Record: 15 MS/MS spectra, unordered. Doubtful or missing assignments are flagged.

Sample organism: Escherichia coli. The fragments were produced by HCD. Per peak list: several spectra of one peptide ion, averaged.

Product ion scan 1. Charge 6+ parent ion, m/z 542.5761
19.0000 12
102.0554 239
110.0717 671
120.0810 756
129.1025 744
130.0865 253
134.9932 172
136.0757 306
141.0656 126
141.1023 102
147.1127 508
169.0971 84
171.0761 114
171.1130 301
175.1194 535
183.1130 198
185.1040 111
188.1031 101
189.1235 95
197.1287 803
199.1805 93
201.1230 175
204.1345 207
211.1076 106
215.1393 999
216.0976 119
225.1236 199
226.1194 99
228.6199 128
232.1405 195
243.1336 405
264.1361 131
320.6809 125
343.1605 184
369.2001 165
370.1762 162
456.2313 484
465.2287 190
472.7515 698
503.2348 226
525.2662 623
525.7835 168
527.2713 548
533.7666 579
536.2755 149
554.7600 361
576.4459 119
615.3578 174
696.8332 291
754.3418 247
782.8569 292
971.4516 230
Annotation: 175.12 is y1 +R, 232.14 is y2 +G, 369.20 is y3 +H, 185.10 is y3(2+), 456.23 is y4 +S, 228.62 is y4(2+), 527.27 is y5 +A, 264.14 is y5(2+), 320.68 is y6(2+) +I, 971.45 is y9 +SDE, 554.76 is y10(2+) +H, 370.18 is y10(3+), 696.83 is y14(2+), 754.34 is y15(2+) +N(deam), 503.23 is y15(3+), 782.86 is y16(2+) +G, 243.13 is b2 +EI, 225.12 is b2-18, 102.06 is a1, 215.14 is a2, 171.11 is internal AV, 188.10 is internal NT-28, 216.10 is internal NT, 110.07 is Imm-H, 136.08 is Imm-Y
Candidate: EILNTDSM(ox)HYHGSNAGN(deam)GGAVHSDEIASHGR (prob. 90%)
Monoisotopic mass: 3249.4130 Da
Order not fixed by the main ion series: E1-I2, L3-A15, G18-V21, S23-E25

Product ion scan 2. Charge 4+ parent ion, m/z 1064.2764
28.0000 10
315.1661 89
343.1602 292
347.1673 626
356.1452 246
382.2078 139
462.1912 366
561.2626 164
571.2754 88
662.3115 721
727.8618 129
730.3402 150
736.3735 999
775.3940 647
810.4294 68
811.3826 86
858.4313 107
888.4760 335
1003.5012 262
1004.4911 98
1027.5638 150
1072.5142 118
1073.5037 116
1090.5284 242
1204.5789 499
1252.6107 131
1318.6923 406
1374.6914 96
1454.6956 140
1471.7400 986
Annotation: 347.17 is y3 +GDR, 462.19 is y4 +D, 561.26 is y5 +V, 662.31 is y6 +T, 775.39 is y7 +I, 888.48 is y8 +I, 1003.50 is y9 +D, 1090.53 is y10 +S, 1204.58 is y11 +N, 1374.69 is y13 +GI, 1471.74 is y14 +P, 736.37 is y14(2+), 343.16 is b3 +DNL, 811.38 is b7, 1073.50 is y10-17, 1454.70 is y14-17, 727.86 is y14-17(2+), 315.17 is a3, 356.15 is internal PEE, 382.21 is internal PGIN, 730.34 is internal PEELNF, 1004.49 is y9+i
Candidate: DNLPEELNFKPVADAIFN(deam)GGLVGENGAPGINSDIITVDGDR (prob. 40%) or DNLPEELNFKPVADAIFNGGLVGEN(deam)GAPGINSDIITVDGDR (prob. 40%) or DNLPEELN(deam)FKPVADAIFNGGLVGENGAPGINSDIITVDGDR (prob. 5%)
These differ only in where the modification sits.
Protein match: Periplasmic chaperone PpiD (ppiD, P0ADY1)

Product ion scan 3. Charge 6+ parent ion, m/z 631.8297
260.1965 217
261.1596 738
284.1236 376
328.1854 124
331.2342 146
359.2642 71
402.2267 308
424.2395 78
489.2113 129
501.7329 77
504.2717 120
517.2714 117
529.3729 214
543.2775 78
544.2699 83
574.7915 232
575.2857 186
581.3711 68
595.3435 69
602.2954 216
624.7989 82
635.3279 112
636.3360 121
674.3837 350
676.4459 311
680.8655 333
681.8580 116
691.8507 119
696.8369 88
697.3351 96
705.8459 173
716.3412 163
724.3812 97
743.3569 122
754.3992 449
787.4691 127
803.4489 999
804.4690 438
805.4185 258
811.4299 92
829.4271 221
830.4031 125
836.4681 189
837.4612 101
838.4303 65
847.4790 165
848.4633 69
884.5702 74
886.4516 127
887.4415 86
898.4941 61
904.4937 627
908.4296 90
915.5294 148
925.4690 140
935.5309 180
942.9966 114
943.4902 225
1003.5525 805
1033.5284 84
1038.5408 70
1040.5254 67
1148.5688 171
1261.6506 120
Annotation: 260.20 is y2 +IK, 331.23 is y3 +A, 581.37 is y5 +HI, 847.48 is y7 +HE, 424.24 is y7(2+), 1033.53 is y9 +AD, 517.27 is y9(2+), 1148.57 is y10 +D, 574.79 is y10(2+), 1261.65 is y11 +I, 680.87 is y12(2+) +V, 754.40 is y13(2+) +F, 635.33 is y17(3+), 595.34 is b5, 724.38 is b6 +E, 838.43 is b7 +N, 925.47 is b8 +S, 1038.54 is b9 +L, 837.46 is y15-18(2+), 943.49 is y17-18(2+), 908.43 is b8-17, 284.12 is internal PDA, 328.19 is internal VID, 544.27 is internal PDALF, 575.29 is y10(2+)+i
Candidate: E(pyro)LEKLENSLGGIKDM(ox)GGLPDALFVIDADHEHIAIK (prob. 90%)
Monoisotopic mass: 3784.9346 Da
Protein match: Small ribosomal subunit protein uS2 (rpsB, P0A7V0)
Order not fixed by the main ion series: E1-L5, G10-L18, P19-L22, A27-D28, H29-E30, H31-I32, I34-K35

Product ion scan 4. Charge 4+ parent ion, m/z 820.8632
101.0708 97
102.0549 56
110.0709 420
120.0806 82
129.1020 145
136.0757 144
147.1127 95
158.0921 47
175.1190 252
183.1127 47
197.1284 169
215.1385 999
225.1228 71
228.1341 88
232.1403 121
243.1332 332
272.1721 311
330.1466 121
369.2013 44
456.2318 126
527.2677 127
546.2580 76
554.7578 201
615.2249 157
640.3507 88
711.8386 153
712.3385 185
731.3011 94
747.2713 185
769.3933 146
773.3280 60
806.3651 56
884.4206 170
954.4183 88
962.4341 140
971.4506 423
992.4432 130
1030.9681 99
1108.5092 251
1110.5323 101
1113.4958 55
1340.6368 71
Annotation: 175.12 is y1 +R, 232.14 is y2 +G, 369.20 is y3 +H, 456.23 is y4 +S, 527.27 is y5 +A, 640.35 is y6 +I, 769.39 is y7 +E, 884.42 is y8 +D, 971.45 is y9 +S, 1108.51 is y10 +H, 554.76 is y10(2+), 711.84 is y14(2+), 962.43 is y20(2+), 1030.97 is y21(2+) +H, 243.13 is b2 +EI, 158.09 is y1-17, 954.42 is y9-17, 225.12 is b2-18, 102.05 is a1, 215.14 is a2, 228.13 is internal LN, 110.07 is Imm-H, 136.08 is Imm-Y, 712.34 is y14(2+)+i
Candidate: EILNTDSM(ox)HYHGSNAGN(deam)GGTVHSDEIASHGR (prob. 80%) or EILNTDSM(ox)HYHGSN(deam)AGNGGTVHSDEIASHGR (prob. 10%)
These differ only in where the modification sits.
Protein match: 1,4-alpha-glucan branching enzyme GlgB (glgB, P07762)

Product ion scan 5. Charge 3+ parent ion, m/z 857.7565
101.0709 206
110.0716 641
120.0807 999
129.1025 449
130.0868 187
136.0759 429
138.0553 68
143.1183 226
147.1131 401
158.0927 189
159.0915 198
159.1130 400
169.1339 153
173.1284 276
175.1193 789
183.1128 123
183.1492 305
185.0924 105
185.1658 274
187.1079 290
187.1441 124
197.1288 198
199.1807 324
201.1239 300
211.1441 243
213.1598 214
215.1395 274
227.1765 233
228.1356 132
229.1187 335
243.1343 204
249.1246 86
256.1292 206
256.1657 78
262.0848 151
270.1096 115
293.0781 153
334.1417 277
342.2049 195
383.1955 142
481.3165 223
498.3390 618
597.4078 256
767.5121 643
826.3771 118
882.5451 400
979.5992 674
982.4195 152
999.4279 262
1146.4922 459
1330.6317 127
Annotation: 175.12 is y1 +R, 498.34 is y4 +PLL, 597.41 is y5 +V, 767.51 is y7 +GL, 882.55 is y8 +N(deam), 979.60 is y9 +P, 334.14 is b3 +EFG, 999.43 is b9, 1146.49 is b10 +F, 1330.63 is b12 +LA, 158.09 is y1-17, 481.32 is y4-17, 982.42 is b9-17, 249.12 is a2, 169.13 is internal VP-28, 183.15 is internal PL-28, 185.17 is internal LV-28, 197.13 is internal VP, 199.18 is internal LL-28, 211.14 is internal PL, 213.16 is internal LV, 227.18 is internal LL, 228.14 is internal IN, 270.11 is internal PN(deam)G, 383.20 is internal PN(deam)GL, 110.07 is Imm-H, 120.08 is Imm-F
Candidate: EFGINHDADFLAM(ox)N(deam)PN(deam)GLVPLLR (prob. 90%)
Monoisotopic mass: 2570.2475 Da
Protein match: Glutathione S-transferase GstB (gstB, P0ACA7)
Order not fixed by the main ion series: E1-G3, I4-D9, L11-A12, M13-N14, G17-L18, P20-L22

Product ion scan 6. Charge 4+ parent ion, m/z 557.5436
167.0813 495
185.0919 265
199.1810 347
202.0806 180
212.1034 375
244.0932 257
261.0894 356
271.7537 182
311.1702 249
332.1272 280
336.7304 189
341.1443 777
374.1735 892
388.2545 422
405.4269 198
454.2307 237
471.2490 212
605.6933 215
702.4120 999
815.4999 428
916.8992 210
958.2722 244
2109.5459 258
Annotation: 388.25 is y4, 702.41 is y7 +NSL, 815.50 is y8 +L, 261.09 is b2 +EM, 374.17 is b3 +L, 244.09 is internal ADG, 471.25 is internal N(deam)ELL
Candidate: EMLIADGIDPN(deam)ELLNSLAAVK (prob. 90%)
Monoisotopic mass: 2226.1454 Da
Protein match: DNA-binding protein H-NS (hns, P0ACF8)
Order not fixed by the main ion series: E1-M2, I4-L13, N15-L17, A18-K21

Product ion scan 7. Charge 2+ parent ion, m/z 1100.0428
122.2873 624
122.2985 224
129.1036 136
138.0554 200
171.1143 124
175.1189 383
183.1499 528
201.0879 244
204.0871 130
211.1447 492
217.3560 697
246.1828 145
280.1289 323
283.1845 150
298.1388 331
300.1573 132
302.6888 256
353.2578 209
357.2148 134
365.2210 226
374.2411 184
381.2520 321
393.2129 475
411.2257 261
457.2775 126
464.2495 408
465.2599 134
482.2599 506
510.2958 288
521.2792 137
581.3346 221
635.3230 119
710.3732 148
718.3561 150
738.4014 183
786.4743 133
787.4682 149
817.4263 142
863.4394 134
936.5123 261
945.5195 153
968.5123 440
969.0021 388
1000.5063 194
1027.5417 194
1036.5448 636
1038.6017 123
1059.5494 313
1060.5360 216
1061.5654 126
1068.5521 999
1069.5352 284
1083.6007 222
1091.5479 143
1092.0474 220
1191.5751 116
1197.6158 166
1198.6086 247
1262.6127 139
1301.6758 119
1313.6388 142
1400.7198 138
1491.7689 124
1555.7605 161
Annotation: 246.18 is y2 +VK, 374.24 is y3 +Q, 521.28 is y4 +M(ox), 635.32 is y5 +N, 201.09 is b2 +EA, 298.14 is b3 +P, 411.23 is b4 +L, 482.26 is b5 +A, 581.33 is b6 +V, 710.37 is b7 +E, 129.10 is y1-18, 357.21 is y3-17, 457.28 is y4-64, 718.36 is y6-64, 817.43 is y7-64, 945.52 is y8-64, 1060.54 is y9-64, 1197.62 is y10-64, 280.13 is b3-18, 393.21 is b4-18, 464.25 is b5-18, 1400.72 is b13-17, 1091.55 is p-17(2+), 300.16 is internal AVE, 381.25 is internal PLAV, 510.30 is internal PLAVE, 465.26 is b5-18+i, 1092.05 is p-17(2+)+i
Candidate: EAPLAVELDHDKVM(ox)NM(ox)QVK (prob. 99%)
Monoisotopic mass: 2198.0711 Da
Order not fixed by the main ion series: E1-A2, L8-M14, V18-K19

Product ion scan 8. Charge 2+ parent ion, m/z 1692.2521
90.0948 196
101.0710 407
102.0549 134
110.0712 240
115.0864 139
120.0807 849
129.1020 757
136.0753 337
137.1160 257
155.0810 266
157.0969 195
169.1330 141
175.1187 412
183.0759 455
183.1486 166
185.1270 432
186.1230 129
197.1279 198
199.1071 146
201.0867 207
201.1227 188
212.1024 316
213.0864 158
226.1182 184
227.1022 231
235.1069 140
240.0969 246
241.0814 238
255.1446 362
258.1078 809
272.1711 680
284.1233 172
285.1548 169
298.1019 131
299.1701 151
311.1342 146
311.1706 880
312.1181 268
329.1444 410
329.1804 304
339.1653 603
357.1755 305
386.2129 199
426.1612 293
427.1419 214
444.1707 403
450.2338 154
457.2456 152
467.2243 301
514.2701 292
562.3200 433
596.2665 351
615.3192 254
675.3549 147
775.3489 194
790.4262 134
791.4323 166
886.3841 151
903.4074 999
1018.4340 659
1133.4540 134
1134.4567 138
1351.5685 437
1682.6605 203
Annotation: 175.12 is y1 +R, 272.17 is y2 +P, 386.21 is y3 +N, 457.25 is y4 +A, 514.27 is y5 +G, 615.32 is y6 +T, 775.35 is y7 +C(cam), 903.41 is y8 +Q, 1018.43 is y9 +D, 1133.45 is y10 +D, 1351.57 is y12 +AF, 1682.66 is y15 +SED, 201.09 is b2 +EA, 258.11 is b3 +G, 357.18 is b4 +V, 255.14 is y2-17, 886.38 is y8-17, 183.08 is b2-18, 240.10 is b3-18, 339.17 is b4-18, 467.22 is b5-18, 596.27 is b6-18, 102.05 is a1, 329.18 is a4, 129.10 is internal GV-28, 157.10 is internal GV, 185.13 is internal LA, 201.12 is internal LS, 212.10 is internal NP, 285.15 is internal GVQ, 311.13 is internal QEA-18, 329.14 is internal QEA, 444.17 is internal QEAD, 101.07 is Imm-Q, 120.08 is Imm-F, 1134.46 is y10+i
Candidate: EAGVQEADFLAN(deam)VDKLSEDAFDDQC(cam)TGANPR (prob. 99%)
Monoisotopic mass: 3382.4896 Da
Protein match: Bifunctional aldehyde-alcohol dehydrogenase AdhE (adhE, P0A9Q7)
Order not fixed by the main ion series: E1-A2, Q5-L16, S17-D19, A20-F21

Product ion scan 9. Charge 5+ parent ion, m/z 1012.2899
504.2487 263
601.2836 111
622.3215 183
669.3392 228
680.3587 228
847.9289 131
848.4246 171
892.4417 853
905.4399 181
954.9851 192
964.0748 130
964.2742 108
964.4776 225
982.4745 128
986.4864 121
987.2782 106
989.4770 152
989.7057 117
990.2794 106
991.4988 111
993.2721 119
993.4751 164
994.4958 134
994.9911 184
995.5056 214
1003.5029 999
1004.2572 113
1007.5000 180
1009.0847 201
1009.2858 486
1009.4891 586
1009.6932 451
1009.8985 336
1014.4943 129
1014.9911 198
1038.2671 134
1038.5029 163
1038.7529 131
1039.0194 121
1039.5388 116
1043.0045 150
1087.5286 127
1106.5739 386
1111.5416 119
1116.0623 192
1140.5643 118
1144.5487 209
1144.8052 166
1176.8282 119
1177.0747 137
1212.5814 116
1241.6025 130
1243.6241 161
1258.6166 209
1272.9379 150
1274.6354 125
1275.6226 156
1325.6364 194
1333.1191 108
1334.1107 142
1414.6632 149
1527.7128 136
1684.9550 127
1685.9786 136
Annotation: 680.36 is y5, 892.44 is y7 +PD, 1106.57 is y9 +TL, 1243.62 is y10 +H, 622.32 is y10(2+), 847.93 is y14(2+), 905.44 is y15(2+) +D, 954.99 is y16(2+) +V, 1003.50 is y17(2+) +P, 669.34 is y17(3+), 1116.06 is y19(2+) +PK, 994.50 is y17-18(2+), 994.99 is y17-17(2+), 964.48 is b9-18, 848.42 is y14(2+)+i, 995.51 is y17-17(2+)+i
Candidate: E(pyro)LKDLAC(cam)LGFSADLVM(ox)QSFC(cam)HTAAYPKPVDVNTHHTLPDFIMNR (prob. 60%)

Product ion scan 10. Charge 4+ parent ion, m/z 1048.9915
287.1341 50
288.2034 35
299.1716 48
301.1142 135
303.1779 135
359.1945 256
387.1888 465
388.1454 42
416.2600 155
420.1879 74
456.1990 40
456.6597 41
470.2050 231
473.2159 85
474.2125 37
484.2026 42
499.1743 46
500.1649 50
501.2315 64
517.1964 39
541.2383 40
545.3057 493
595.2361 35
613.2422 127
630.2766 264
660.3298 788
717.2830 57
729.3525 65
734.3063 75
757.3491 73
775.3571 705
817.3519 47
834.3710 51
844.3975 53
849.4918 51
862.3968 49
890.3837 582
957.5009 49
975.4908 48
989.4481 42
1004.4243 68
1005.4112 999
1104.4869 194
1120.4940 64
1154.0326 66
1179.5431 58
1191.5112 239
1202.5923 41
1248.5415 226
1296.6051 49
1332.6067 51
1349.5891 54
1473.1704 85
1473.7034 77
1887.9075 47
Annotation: 303.18 is y2 +QR, 416.26 is y3 +I, 545.31 is y4 +E, 660.33 is y5 +D, 775.36 is y6 +N(deam), 890.38 is y7 +D, 1005.41 is y8 +D, 1104.49 is y9 +V, 1191.51 is y10 +S, 1349.59 is y12 +TG, 387.19 is b4, 501.23 is b5 +N, 630.28 is b6 +E, 834.37 is b8 +GF, 1120.49 is b11 +NTA, 1887.91 is b18, 757.35 is y6-18, 484.20 is b5-17, 613.24 is b6-17, 817.35 is b8-17, 359.19 is a4, 287.13 is internal NTA, 299.17 is internal AIN, 301.11 is internal NEG, 420.19 is internal GFNT, 470.21 is internal PWAD, 541.24 is internal PWADA
Candidate: DSAINEGFNTAKPWADAVISNRPFAGNTGSVDDN(deam)DEIQR (prob. 99%)
Monoisotopic mass: 4191.9370 Da
Protein match: Putative acyl-CoA thioester hydrolase YbhC (ybhC, P46130)
Order not fixed by the main ion series: D1-I4, G7-F8, N9-A11, K12-V18, I19-N27, T28-G29, Q38-R39

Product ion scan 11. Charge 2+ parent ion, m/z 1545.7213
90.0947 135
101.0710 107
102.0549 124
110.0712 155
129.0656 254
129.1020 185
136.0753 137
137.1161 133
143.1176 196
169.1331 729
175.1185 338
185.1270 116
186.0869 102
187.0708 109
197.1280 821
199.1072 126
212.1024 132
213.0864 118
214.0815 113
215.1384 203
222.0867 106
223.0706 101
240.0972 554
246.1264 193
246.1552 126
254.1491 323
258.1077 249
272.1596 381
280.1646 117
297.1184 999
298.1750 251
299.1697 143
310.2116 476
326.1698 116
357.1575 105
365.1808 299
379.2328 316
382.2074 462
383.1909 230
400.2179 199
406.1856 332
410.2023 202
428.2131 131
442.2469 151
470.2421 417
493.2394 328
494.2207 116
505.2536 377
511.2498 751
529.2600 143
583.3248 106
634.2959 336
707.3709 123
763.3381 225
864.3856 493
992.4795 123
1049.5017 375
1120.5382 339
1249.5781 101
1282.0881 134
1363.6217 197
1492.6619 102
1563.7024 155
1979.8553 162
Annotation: 175.12 is y1 +R, 246.16 is y2 +A, 406.19 is y3 +C(cam), 505.25 is y4 +V, 634.30 is y5 +E, 763.34 is y6 +E, 864.39 is y7 +T, 992.48 is y8 +K, 1049.50 is y9 +G, 1120.54 is y10 +A, 1249.58 is y11 +E, 1363.62 is y12 +N, 1492.66 is y13 +E, 1563.70 is y14 +A, 1979.86 is y18, 258.11 is b2 +EQ, 428.21 is b4 +GL, 529.26 is b5 +T, 240.10 is b2-18, 297.12 is b3-18, 410.20 is b4-18, 511.25 is b5-18, 707.37 is b7-18, 102.05 is a1, 400.22 is a4, 129.07 is internal AG, 169.13 is internal PV-28, 186.09 is internal QG, 187.07 is internal GE, 197.13 is internal PV, 199.11 is internal TP, 215.14 is internal LT, 254.15 is internal GLT-18, 272.16 is internal GLT, 280.16 is internal TPV-18, 298.18 is internal TPV, 299.17 is internal QGL, 310.21 is internal PVL, 470.24 is internal PVLC(cam), 583.32 is internal PVLC(cam)I, 101.07 is Imm-Q
Candidate: EQGLTPVLC(cam)IGETEAENEAGKTEEVC(cam)AR (prob. 99%)
Monoisotopic mass: 3089.4281 Da
Protein match: Triosephosphate isomerase (tpiA, P0A858)
Order not fixed by the main ion series: E1-Q2, G3-L4, P6-I10, G11-E14

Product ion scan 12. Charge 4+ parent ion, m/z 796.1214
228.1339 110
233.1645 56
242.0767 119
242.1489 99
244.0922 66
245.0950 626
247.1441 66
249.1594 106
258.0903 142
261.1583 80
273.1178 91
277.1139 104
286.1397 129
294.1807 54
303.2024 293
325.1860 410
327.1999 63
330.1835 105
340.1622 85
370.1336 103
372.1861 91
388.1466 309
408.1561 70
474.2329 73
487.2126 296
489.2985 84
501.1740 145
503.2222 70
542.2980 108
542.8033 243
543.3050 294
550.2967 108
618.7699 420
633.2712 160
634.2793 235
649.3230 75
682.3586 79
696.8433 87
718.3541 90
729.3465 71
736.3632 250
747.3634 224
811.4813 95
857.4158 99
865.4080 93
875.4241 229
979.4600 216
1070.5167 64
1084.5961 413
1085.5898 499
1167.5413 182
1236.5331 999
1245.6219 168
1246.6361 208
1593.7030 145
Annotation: 303.20 is y3 +VGK, 489.30 is y5 +SV, 649.32 is y6 +C(cam), 736.36 is y7 +S, 865.41 is y8 +E, 979.46 is y9 +N, 1236.53 is y11 +PC(cam), 618.77 is y11(2+), 1593.70 is y14 +PM(ox)I, 388.15 is b4, 487.21 is b5 +V, 634.28 is b6 +F, 747.36 is b7 +L, 875.42 is b8 +Q, 718.35 is y7-18, 242.08 is b3-18, 370.13 is b4-18, 729.35 is b7-18, 857.42 is b8-18, 228.13 is internal QV, 233.16 is internal FL-28, 242.15 is internal LQ, 244.09 is internal NE, 245.10 is internal PM(ox), 247.14 is internal VF, 258.09 is internal PC(cam), 261.16 is internal FL, 273.12 is internal SGQ, 372.19 is internal SGQV, 408.16 is internal YPM(ox), 501.17 is internal PC(cam)NE, 633.27 is internal PQYPM(ox)
Candidate: DSGQVFLQPLN(deam)PQYPM(ox)IPC(cam)NESC(cam)SVVGK (prob. 98%)
Monoisotopic mass: 3180.4566 Da
Order not fixed by the main ion series: D1-Q4, P9-Y14, P15-I17, P18-C19, S24-V25, V26-K28

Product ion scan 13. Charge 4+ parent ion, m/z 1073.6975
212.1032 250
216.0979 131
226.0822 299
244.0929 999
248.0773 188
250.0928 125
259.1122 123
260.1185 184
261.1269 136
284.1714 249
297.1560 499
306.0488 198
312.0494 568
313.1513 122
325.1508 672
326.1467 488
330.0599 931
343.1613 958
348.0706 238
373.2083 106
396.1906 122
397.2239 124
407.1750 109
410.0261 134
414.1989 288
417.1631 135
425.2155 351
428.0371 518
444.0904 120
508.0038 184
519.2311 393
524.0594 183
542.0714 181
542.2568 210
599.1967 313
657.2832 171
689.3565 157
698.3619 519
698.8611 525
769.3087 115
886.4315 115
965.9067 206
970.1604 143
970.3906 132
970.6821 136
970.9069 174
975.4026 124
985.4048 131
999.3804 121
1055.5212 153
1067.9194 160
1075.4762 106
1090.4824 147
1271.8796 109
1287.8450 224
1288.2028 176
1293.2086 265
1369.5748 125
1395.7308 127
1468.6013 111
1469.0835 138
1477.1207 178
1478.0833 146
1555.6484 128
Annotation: 284.17 is y2 +HK, 542.26 is y4 +EE, 657.28 is y5 +D, 886.43 is y7 +TK, 1090.48 is y9 +GM(ox), 1067.92 is y19(2+), 244.09 is b2 +EN, 343.16 is b3 +V, 414.20 is b4 +A, 1468.60 is y28-17(2+), 226.08 is b2-18, 325.15 is b3-18, 396.19 is b4-18, 216.10 is a2, 1469.08 is y28-17(2+)+i
Candidate: ENVAPN(deam)NVDNN(deam)GVNTGSGGTMLHSDGSSMNNDGM(ox)TKDEEHK (prob. 20%) or ENVAPNN(deam)VDNN(deam)GVNTGSGGTMLHSDGSSMNNDGM(ox)TKDEEHK (prob. 20%) or ENVAPNNVDN(deam)N(deam)GVNTGSGGTMLHSDGSSMNNDGM(ox)TKDEEHK (prob. 15%) or ENVAPNNVDNN(deam)GVN(deam)TGSGGTMLHSDGSSMNNDGM(ox)TKDEEHK (prob. 15%)
These differ only in where the modification sits.

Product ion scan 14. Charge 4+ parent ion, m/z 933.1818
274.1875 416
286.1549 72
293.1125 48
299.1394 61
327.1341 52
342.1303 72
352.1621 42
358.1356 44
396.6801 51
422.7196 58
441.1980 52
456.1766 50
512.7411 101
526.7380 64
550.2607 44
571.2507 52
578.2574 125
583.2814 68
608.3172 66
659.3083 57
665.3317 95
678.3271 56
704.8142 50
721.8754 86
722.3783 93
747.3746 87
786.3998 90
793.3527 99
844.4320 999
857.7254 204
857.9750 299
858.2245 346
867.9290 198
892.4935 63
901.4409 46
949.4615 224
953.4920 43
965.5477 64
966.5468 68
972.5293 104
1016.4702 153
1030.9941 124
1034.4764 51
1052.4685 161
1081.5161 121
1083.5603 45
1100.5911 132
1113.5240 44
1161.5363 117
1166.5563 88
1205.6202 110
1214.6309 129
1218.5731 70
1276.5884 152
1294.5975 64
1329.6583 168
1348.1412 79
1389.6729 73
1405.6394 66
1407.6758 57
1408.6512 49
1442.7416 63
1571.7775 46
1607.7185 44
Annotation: 274.19 is y2 +VR, 747.37 is y6, 844.43 is y7 +P, 422.72 is y7(2+), 972.53 is y8 +K, 1100.59 is y9 +Q, 608.32 is y10(2+) +N(deam), 722.38 is y12(2+) +IN(deam), 1218.57 is y19(2+), 1016.47 is y24(3+), 1034.48 is b9, 1294.60 is b11 +PY, 1407.68 is b12 +L, 1083.56 is y9-17, 665.33 is b6-18, 901.44 is b8-18, 1113.52 is b10-18, 1276.59 is b11-18, 1389.67 is b12-18, 342.13 is internal PDE, 352.16 is internal HVD, 441.20 is internal PDEV, 456.18 is internal YYE, 571.25 is internal PPFND, 578.26 is internal PDEVH
Candidate: EIPDEVHVDPYLC(cam)TYYYEIN(deam)N(deam)QKPPFNDVR (prob. 90%)
Monoisotopic mass: 3728.6981 Da
Protein match: Periplasmic oligopeptide-binding protein OppA (oppA, P23843)
Order not fixed by the main ion series: E1-V6, H7-D9, P10-Y11, C13-E18, I19-N20, P25-D28, V29-R30

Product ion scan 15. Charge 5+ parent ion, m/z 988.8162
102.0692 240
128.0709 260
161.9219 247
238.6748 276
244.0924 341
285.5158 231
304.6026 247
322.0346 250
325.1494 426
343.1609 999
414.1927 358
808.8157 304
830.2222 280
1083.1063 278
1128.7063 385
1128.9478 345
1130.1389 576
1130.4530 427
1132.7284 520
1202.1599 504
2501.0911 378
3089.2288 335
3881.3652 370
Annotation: 1130.14 is y31(3+), 244.09 is b2 +EN, 343.16 is b3 +V, 414.19 is b4 +A, 325.15 is b3-18
Candidate: ENVAPNNVDNNGVNTGSGGTMLHSDGSSM(ox)NNDGMTKDEEHKNTM(ox)C(cam)K (prob. 10%) or ENVAPNNVDNNGVNTGSGGTMLHSDGSSMNNDGM(ox)TKDEEHKNTM(ox)C(cam)K (prob. 10%) or ENVAPNNVDNNGVNTGSGGTM(ox)LHSDGSSMNNDGMTKDEEHKNTM(ox)C(cam)K (prob. 10%) or ENVAPNNVDNNGVNTGSGGTMLHSDGSSM(ox)NNDGM(ox)TKDEEHKNTMC(cam)K (prob. 10%)
These differ only in where the modification sits.